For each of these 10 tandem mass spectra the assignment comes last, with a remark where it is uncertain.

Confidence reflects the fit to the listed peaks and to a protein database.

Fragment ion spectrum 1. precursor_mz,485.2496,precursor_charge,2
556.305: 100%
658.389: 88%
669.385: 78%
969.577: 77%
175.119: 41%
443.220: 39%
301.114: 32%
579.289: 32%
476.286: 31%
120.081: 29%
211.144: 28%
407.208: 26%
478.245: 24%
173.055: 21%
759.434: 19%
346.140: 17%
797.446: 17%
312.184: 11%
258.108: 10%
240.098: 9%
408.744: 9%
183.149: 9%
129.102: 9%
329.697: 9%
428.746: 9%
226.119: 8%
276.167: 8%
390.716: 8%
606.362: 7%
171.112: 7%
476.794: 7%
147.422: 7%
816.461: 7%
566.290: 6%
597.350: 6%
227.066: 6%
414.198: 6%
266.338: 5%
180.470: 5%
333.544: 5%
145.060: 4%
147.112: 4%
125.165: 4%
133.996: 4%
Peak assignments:
| m/z | ion |
|---|---|
| 175.119 | y1 +R |
| 443.220 | y3 +MH |
| 556.305 | y4 +L |
| 669.385 | y5 +I |
| 797.446 | y6 +Q |
| 173.055 | b1 +[+43.0058]-E |
| 301.114 | b2 +Q |
| 414.198 | b3 +I |
| 390.716 | y6-NH3++ |
| 145.060 | a1 |
Peptide call: [+43.0058]-EQILMHR
P(correct): 0.90
PTMs: carbamylation on the N-terminus
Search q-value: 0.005

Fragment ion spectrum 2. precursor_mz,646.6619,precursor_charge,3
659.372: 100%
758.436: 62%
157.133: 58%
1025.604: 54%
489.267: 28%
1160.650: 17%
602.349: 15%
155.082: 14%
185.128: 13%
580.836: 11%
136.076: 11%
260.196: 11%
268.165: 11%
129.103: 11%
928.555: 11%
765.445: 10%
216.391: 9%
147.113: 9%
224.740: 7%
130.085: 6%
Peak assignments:
| m/z | ion |
|---|---|
| 147.113 | y1 +K |
| 260.196 | y2 +I |
| 489.267 | y4 +NN[+0.9840] |
| 602.349 | y5 +L |
| 659.372 | y6 +G |
| 758.436 | y7 +V |
| 928.555 | y9 +GI |
| 1025.604 | y10 +P |
| 185.128 | b2 +AI |
| 129.103 | y1-H2O |
| 130.085 | y1-NH3 |
| 157.133 | a2 |
| 155.082 | internal PG |
| 268.165 | internal PGI |
| 136.076 | Imm-Y |
Peptide call: AIDSTMYMPGIVGLNN[+0.9840]IK
P(correct): 0.65
Next best: AIDSTMYMPGIVGLN[+0.9840]NIK 0.35
Positional isomers that this scan does not fully resolve.

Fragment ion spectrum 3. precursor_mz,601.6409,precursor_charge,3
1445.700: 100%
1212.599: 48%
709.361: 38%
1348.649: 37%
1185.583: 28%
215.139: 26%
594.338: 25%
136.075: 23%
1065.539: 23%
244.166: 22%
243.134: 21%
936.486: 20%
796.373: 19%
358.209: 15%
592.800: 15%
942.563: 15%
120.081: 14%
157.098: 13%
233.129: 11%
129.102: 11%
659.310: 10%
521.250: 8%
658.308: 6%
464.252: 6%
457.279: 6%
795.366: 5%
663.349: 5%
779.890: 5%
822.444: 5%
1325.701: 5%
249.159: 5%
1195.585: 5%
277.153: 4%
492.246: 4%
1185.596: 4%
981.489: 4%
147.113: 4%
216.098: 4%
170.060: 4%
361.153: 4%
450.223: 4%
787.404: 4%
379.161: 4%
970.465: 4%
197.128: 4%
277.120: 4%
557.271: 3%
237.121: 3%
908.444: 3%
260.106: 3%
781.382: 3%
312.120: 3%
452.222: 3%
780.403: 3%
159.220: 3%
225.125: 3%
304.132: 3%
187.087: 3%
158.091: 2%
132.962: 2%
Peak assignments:
| m/z | ion |
|---|---|
| 147.113 | y1 +K |
| 244.166 | y2 +P |
| 358.209 | y3 +N |
| 457.279 | y4 +V |
| 594.338 | y5 +H |
| 709.361 | y6 +N[+0.9840] |
| 822.444 | y7 +L |
| 936.486 | y8 +N |
| 1065.539 | y9 +E |
| 1212.599 | y10 +F |
| 1325.701 | y11 +L |
| 663.349 | y11++ |
| 157.098 | b2 +VG |
| 1445.700 | b13 |
| 1195.585 | y10-NH3 |
| 129.102 | a2 |
| 216.098 | internal GGT |
| 249.159 | internal YL-CO |
| 277.120 | internal FE |
| 277.153 | internal YL |
| 379.161 | internal GGTY |
| 120.081 | Imm-F |
| 136.075 | Imm-Y |
Peptide call: VGGTYLFENLN[+0.9840]HVNPK
P(correct): 0.99
PTMs: deamidation on N11
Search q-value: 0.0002
Species: Trichoplusia ni

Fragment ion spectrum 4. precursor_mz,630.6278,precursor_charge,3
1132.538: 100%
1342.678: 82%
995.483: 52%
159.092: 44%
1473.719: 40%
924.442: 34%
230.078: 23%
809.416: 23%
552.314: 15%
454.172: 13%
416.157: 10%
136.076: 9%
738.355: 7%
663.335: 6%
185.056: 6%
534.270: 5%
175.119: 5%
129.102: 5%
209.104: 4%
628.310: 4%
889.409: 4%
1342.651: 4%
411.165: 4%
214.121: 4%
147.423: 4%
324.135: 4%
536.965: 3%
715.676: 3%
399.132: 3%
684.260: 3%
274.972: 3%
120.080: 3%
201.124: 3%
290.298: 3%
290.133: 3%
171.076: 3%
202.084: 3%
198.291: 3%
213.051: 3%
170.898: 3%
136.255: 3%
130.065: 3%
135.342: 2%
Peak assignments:
| m/z | ion |
|---|---|
| 175.119 | y1 +R |
| 552.314 | y4 +YTL |
| 809.416 | y6 +QE |
| 924.442 | y7 +D |
| 995.483 | y8 +A |
| 1132.538 | y9 +H |
| 1342.678 | y11 +PL |
| 1473.719 | y12 +M |
| 230.078 | b2 +DN |
| 416.157 | b3 +W |
| 213.051 | b2-NH3 |
| 399.132 | b3-NH3 |
| 202.084 | a2 |
| 209.104 | internal HA |
| 534.270 | internal PLHAD |
| 136.076 | Imm-Y |
| 159.092 | Imm-W |
Peptide call: DNWMPLHADQEYTLR selected as M+1
P(correct): 0.99
PTMs: none
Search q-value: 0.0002
Species: Trichoplusia ni

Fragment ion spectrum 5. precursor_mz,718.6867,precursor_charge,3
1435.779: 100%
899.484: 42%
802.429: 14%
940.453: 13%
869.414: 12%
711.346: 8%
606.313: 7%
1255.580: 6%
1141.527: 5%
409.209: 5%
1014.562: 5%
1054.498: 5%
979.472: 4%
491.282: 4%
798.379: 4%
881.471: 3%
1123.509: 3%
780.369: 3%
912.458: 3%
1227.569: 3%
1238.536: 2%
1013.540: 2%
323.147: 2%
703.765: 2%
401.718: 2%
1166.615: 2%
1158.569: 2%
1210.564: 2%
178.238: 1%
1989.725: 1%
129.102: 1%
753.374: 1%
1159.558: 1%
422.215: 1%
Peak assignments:
| m/z | ion |
|---|---|
| 491.282 | y5 |
| 606.313 | y6 +N[+0.9840] |
| 802.429 | y8 +PV |
| 401.718 | y8++ |
| 899.484 | y9 +P |
| 711.346 | b5 |
| 798.379 | b6 +S |
| 869.414 | b7 +A |
| 940.453 | b8 +A |
| 1054.498 | b9 +N |
| 1141.527 | b10 +S |
| 1255.580 | b11 +N |
| 129.102 | y1-H2O |
| 881.471 | y9-H2O |
| 780.369 | b6-H2O |
| 1123.509 | b10-H2O |
| 1238.536 | b11-NH3 |
| 912.458 | a8 |
| 1227.569 | a11 |
| 409.209 | internal PPVN[+0.9840] |
Peptide call: RYYLDSAANSNPPVN[+0.9840]GSSIK
P(correct): 0.99
PTMs: deamidation on N15
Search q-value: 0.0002
Species: Trichoplusia ni

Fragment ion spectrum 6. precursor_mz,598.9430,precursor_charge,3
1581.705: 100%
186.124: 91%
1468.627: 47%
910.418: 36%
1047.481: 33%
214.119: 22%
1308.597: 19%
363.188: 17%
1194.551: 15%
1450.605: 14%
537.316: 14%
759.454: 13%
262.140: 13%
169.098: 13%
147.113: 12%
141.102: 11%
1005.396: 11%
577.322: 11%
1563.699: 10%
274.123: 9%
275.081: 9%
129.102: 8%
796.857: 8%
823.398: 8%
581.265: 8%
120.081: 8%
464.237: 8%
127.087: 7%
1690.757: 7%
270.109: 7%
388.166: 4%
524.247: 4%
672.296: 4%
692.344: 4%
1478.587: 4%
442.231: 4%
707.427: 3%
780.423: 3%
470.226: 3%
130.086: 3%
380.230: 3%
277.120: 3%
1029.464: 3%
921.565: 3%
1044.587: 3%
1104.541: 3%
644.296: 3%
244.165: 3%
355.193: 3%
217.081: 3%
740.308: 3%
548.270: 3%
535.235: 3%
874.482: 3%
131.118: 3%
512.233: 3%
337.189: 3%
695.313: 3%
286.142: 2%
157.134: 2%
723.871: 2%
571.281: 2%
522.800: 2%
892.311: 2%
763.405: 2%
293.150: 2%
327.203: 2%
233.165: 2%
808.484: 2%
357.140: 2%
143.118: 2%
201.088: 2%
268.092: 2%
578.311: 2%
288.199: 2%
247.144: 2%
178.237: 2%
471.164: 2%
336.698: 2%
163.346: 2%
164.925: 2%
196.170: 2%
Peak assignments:
| m/z | ion |
|---|---|
| 147.113 | y1 +K |
| 262.140 | y2 +D |
| 363.188 | y3 +T |
| 464.237 | y4 +T |
| 577.322 | y5 +L |
| 692.344 | y6 +D |
| 823.398 | y7 +M |
| 910.418 | y8 +S |
| 1047.481 | y9 +H |
| 524.247 | y9++ |
| 1194.551 | y10 +F |
| 1308.597 | y11 +N |
| 1468.627 | y12 +C[+57.0215] |
| 1581.705 | y13 +L |
| 214.119 | b2 +NV |
| 327.203 | b3 +L |
| 129.102 | y1-H2O |
| 130.086 | y1-NH3 |
| 1029.464 | y9-H2O |
| 1450.605 | y12-H2O |
| 1563.699 | y13-H2O |
| 186.124 | a2 |
| 217.081 | internal TD |
| 274.123 | internal LC[+57.0215] |
| 275.081 | internal C[+57.0215]N |
| 388.166 | internal LC[+57.0215]N |
| 471.164 | internal HSMD |
| 535.235 | internal LC[+57.0215]NF |
| 120.081 | Imm-F |
Peptide call: NVLC[+57.0215]NFHSMDLTTDK
P(correct): 0.75

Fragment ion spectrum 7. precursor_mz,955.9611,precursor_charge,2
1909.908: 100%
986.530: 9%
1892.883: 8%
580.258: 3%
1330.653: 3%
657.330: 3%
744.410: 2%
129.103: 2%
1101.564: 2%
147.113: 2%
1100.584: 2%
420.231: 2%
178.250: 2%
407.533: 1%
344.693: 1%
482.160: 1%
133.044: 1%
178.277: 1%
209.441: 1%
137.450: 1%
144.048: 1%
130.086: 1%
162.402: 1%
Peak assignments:
| m/z | ion |
|---|---|
| 147.113 | y1 +K |
| 420.231 | y3 +C[+57.0215]L |
| 580.258 | y4 +C[+57.0215] |
| 744.410 | b7 |
| 986.530 | b9 +LE |
| 1100.584 | b10 +N |
| 1330.653 | b12 +TE |
| 129.103 | y1-H2O |
| 130.086 | y1-NH3 |
| 657.330 | b12-NH3++ |
| 1909.908 | precursor |
| 133.044 | Imm-C(cam) |
Peptide call: RASLSTQLENTEC[+57.0215]C[+57.0215]LK selected as M+1
P(correct): 0.90
PTMs: carbamidomethylation on C13 and carbamidomethylation on C14
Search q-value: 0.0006
Species: Trichoplusia ni

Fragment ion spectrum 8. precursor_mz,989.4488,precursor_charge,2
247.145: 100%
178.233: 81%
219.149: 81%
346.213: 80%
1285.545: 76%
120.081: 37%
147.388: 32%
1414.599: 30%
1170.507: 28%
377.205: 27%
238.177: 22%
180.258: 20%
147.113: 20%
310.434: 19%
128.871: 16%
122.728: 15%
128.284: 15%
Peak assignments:
| m/z | ion |
|---|---|
| 147.113 | y1 +K |
| 377.205 | y3 +TE |
| 1170.507 | y10 |
| 1285.545 | y11 +N[+0.9840] |
| 1414.599 | y12 +E |
| 247.145 | b2 +FV |
| 346.213 | b3 +V |
| 219.149 | a2 |
| 120.081 | Imm-F |
Peptide call: FVVAFEN[+0.9840]GAC[+57.0215]NDYITEK
P(correct): 0.75

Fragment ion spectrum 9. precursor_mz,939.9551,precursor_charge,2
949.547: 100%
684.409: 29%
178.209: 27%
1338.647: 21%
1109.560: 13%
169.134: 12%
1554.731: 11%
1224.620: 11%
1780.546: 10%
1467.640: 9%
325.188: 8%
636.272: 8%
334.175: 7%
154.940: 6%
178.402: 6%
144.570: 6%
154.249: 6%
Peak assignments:
| m/z | ion |
|---|---|
| 684.409 | y6 |
| 949.547 | y9 +PPA |
| 1109.560 | y10 +C[+57.0215] |
| 1338.647 | y12 +DN |
| 1554.731 | y14 +SE |
| 325.188 | b3 +PVQ |
| 169.134 | a2 |
Peptide call: PVQSEDNC[+57.0215]PPAPAEVLR
P(correct): 0.90
PTMs: carbamidomethylation on C8
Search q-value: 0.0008
Species: Trichoplusia ni

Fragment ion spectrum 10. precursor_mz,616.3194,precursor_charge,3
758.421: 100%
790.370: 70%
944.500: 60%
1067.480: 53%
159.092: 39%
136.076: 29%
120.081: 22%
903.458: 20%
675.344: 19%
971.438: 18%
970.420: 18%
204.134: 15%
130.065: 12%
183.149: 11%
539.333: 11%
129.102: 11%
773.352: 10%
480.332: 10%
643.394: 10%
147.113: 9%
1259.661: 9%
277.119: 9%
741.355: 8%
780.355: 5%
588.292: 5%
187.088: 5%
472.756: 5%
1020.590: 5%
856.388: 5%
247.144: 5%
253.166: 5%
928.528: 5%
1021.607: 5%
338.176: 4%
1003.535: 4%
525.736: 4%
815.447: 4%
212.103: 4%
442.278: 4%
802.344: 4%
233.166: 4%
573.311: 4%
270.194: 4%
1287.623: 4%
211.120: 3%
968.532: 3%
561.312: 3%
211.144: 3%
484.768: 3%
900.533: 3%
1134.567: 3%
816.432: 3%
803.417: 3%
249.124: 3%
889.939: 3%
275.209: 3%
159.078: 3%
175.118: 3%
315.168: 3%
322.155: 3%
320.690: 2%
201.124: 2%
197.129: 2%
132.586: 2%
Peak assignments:
| m/z | ion |
|---|---|
| 147.113 | y1 +K |
| 275.209 | y2 +K |
| 675.344 | y6 |
| 338.176 | y6++ |
| 790.370 | y7 +D |
| 903.458 | y8 +L |
| 270.194 | b2 +LR |
| 480.332 | b4 +PI |
| 643.394 | b5 +Y |
| 758.421 | b6 +D |
| 944.500 | b7 +W |
| 472.756 | b7++ |
| 129.102 | y1-H2O |
| 773.352 | y7-NH3 |
| 253.166 | b2-NH3 |
| 175.118 | b3-H2O++ |
| 183.149 | internal PI-CO |
| 211.144 | internal PI |
| 136.076 | Imm-Y |
| 159.092 | Imm-W |
Peptide call: LRPIYDWLDNGNN[+0.9840]KK
P(correct): 0.35
Next best: LRPIYDWLDNGN[+0.9840]NKK 0.30; LRPIYDWLDN[+0.9840]GNNKK 0.30
Positional isomers that this scan does not fully resolve.
Species: Trichoplusia ni

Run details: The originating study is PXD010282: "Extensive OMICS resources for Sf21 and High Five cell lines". Species in the dataset: Spodoptera frugiperda and Trichoplusia ni. The proteins underwent trypsin digestion. Fragment m/z values are singly charged equivalents where a charge could be assigned, and as recorded otherwise.